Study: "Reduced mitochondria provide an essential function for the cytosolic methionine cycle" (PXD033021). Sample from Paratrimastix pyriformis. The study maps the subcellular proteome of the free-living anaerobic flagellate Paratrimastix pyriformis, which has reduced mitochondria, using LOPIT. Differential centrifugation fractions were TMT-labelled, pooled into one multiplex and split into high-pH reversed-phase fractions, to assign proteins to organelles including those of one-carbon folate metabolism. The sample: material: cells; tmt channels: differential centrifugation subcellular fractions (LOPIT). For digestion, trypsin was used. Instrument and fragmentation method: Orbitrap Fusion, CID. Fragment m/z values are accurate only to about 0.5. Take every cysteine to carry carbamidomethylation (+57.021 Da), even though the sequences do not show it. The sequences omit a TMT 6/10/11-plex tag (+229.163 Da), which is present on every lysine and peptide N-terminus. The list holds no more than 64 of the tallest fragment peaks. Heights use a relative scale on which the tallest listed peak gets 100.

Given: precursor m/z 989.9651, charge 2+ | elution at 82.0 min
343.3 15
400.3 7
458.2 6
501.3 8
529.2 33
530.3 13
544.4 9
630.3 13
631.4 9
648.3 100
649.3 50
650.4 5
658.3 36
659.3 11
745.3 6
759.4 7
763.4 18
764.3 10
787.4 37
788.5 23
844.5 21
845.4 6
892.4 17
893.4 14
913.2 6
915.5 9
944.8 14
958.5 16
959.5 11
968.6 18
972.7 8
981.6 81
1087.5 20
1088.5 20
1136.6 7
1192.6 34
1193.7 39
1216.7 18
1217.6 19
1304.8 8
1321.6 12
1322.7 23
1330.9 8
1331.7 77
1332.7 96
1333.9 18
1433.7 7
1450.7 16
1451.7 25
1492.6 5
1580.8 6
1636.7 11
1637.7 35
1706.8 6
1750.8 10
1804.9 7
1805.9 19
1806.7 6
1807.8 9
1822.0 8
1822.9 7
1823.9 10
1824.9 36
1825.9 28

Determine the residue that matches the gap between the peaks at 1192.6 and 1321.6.
The spacing comes out at 129.0. That corresponds to glutamate (E), residue mass 129.0.

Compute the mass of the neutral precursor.
Applying (m/z − 1.00728) × 2 yields 1977.916 Da.

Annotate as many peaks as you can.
{"y5": 648.3, "y6 +D": 763.4, "y7 +E": 892.4, "y10 +GNE": 1192.6, "y11 +E": 1321.6, "y12 +E": 1450.7, "y14 +GE": 1636.7, "b1 +L": 343.3, "b2 +G": 400.3, "b3 +E": 529.2, "b4 +E": 658.3, "b5 +E": 787.4, "b6 +G": 844.5, "b7 +N": 958.5, "b8 +E": 1087.5, "b9 +E": 1216.7, "b10 +D": 1331.7, "b14": 1804.9, "y6-18": 745.3, "y12-17": 1433.7, "a3": 501.3, "a5": 759.4, "a4 or y5-18": 630.3, "b3 iso1": 530.3, "y5 iso1": 649.3, "b4 iso1": 659.3, "y6 iso1": 764.3, "b5 iso1": 788.5, "b6 iso1": 845.4, "b7 iso1": 959.5}

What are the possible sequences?
LGEEEGNEEDCTLVR
ID confidence: high, 99%
Not ruled out: nothing close